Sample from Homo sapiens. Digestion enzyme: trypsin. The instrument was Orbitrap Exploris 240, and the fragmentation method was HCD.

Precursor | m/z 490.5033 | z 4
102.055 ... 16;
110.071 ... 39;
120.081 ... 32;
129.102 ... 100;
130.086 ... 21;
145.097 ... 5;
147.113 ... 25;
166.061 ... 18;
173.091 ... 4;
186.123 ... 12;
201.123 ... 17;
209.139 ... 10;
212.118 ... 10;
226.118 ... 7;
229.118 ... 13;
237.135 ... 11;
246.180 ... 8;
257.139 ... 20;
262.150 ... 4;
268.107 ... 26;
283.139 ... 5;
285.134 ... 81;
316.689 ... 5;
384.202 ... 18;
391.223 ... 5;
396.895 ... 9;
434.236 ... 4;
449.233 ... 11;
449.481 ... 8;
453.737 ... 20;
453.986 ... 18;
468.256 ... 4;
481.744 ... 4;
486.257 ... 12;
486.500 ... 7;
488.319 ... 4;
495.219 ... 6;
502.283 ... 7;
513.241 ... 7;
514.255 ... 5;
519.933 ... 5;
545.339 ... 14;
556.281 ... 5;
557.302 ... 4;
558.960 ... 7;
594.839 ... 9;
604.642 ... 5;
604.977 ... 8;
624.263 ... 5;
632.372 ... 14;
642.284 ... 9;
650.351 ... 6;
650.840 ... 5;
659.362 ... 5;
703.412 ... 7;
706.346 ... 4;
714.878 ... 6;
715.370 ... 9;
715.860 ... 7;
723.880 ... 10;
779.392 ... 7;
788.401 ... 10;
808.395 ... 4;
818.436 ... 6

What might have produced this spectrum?
1. FHVEEEGKGKDASGNKVK, probability 0.99

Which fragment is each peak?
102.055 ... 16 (Imm-E);
110.071 ... 39 (Imm-H);
120.081 ... 32 (Imm-F);
129.102 ... 100 (y1-H2O);
130.086 ... 21 (y1-NH3);
145.097 ... 5 (?);
147.113 ... 25 (y1);
166.061 ... 18 (?);
173.091 ... 4 (?);
186.123 ... 12 (internal-GK);
201.123 ... 17 (internal-VE-CO);
209.139 ... 10 (internal-HV-CO);
212.118 ... 10 (?);
226.118 ... 7 (?);
229.118 ... 13 (internal-VE);
237.135 ... 11 (internal-HV);
246.180 ... 8 (y2);
257.139 ... 20 (a2);
262.150 ... 4 (?);
268.107 ... 26 (?);
283.139 ... 5 (?);
285.134 ... 81 (b2);
316.689 ... 5 (y6++);
384.202 ... 18 (b3);
391.223 ... 5 (?);
396.895 ... 9 (y12+++);
434.236 ... 4 (?);
449.233 ... 11 (?);
449.481 ... 8 (?);
453.737 ... 20 (y17++++);
453.986 ... 18 (y17++++ isotope);
468.256 ... 4 (?);
481.744 ... 4 (?);
486.257 ... 12 (?);
486.500 ... 7 (?);
488.319 ... 4 (y4);
495.219 ... 6 (internal-HVEE);
502.283 ... 7 (y10++);
513.241 ... 7 (b4);
514.255 ... 5 (?);
519.933 ... 5 (?);
545.339 ... 14 (y5);
556.281 ... 5 (?);
557.302 ... 4 (?);
558.960 ... 7 (y16+++);
594.839 ... 9 (y12++);
604.642 ... 5 (y17+++);
604.977 ... 8 (y17+++ isotope);
624.263 ... 5 (?);
632.372 ... 14 (y6);
642.284 ... 9 (b5);
650.351 ... 6 (y13-H2O++);
650.840 ... 5 (y13-NH3++);
659.362 ... 5 (y13++);
703.412 ... 7 (y7);
706.346 ... 4 (?);
714.878 ... 6 (y14-H2O++);
715.370 ... 9 (y14-NH3++);
715.860 ... 7 (?);
723.880 ... 10 (y14++);
779.392 ... 7 (y15-H2O++);
788.401 ... 10 (y15++);
808.395 ... 4 (?);
818.436 ... 6 (y8)